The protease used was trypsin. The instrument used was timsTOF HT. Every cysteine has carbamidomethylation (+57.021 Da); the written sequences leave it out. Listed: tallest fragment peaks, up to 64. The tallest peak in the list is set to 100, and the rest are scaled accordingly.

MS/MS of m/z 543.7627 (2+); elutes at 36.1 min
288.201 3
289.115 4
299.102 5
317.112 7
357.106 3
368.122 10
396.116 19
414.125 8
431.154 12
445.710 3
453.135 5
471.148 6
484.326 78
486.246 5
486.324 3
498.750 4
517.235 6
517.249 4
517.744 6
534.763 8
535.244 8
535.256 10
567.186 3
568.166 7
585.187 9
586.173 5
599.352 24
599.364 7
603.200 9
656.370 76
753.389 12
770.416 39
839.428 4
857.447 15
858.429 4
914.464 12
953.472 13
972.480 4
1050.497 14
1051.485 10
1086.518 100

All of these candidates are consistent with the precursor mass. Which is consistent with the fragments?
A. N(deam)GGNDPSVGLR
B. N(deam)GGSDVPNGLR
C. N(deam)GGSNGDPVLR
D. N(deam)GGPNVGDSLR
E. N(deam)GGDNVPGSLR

N(deam)GGSNGDPVLR, labeled C. The matched b and y ions number 4 for A, 6 for B, 11 for C, 4 for D and 4 for E.

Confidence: 0.90
Fragment annotation:
* 288.201 = y2
* 484.326 = y4
* 599.352 = y5
* 656.370 = y6
* 770.416 = y7
* 857.447 = y8
* 914.464 = y9
* 486.246 = y10(2+)
* 317.112 = b4
* 431.154 = b5
* 603.200 = b7
* 753.389 = y7-17
* 839.428 = y8-18
* 953.472 = y10-18
* 299.102 = b4-18
* 414.125 = b5-17
* 471.148 = b6-17
* 585.187 = b7-18
* 586.173 = b7-17
* 289.115 = a4
* 534.763 = precursor-18(2+)
* 535.244 = precursor-17(2+)
* 1086.518 = precursor